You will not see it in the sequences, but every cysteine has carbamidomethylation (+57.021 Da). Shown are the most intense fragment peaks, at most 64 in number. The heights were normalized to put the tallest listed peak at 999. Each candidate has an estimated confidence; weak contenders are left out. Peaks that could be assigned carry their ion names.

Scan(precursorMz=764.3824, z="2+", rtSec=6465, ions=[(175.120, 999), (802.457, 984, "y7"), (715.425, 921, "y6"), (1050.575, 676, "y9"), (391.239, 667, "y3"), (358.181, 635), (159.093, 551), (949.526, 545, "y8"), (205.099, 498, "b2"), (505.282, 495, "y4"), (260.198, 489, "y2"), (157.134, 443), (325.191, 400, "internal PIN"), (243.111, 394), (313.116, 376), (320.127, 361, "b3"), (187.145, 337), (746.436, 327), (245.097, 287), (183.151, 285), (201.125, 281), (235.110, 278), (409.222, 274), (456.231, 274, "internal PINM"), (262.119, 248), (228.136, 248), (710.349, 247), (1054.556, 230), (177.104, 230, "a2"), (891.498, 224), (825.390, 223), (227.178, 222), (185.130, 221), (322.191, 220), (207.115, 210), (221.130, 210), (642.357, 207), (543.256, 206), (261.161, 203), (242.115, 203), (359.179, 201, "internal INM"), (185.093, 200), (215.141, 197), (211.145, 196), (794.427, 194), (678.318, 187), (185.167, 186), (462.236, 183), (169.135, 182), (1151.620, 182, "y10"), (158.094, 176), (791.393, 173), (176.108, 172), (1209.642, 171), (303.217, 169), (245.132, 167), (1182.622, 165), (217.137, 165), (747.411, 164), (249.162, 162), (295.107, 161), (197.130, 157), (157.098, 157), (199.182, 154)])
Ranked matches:
1. FGDGTTFSPINMLK (0.99)
Share of listed intensity explained: 35%; Bonds covered: 10 of 13; Observed mass: 1526.750 Da

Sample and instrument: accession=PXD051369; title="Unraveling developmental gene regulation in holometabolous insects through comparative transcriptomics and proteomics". The sample under study is from Bombyx mori. Experimental condition: material: whole animal; time: egg, freshly laid (white); stage: egg. Cleaved with trypsin. Precursors were fragmented using HCD; instrument: Orbitrap Exploris 480.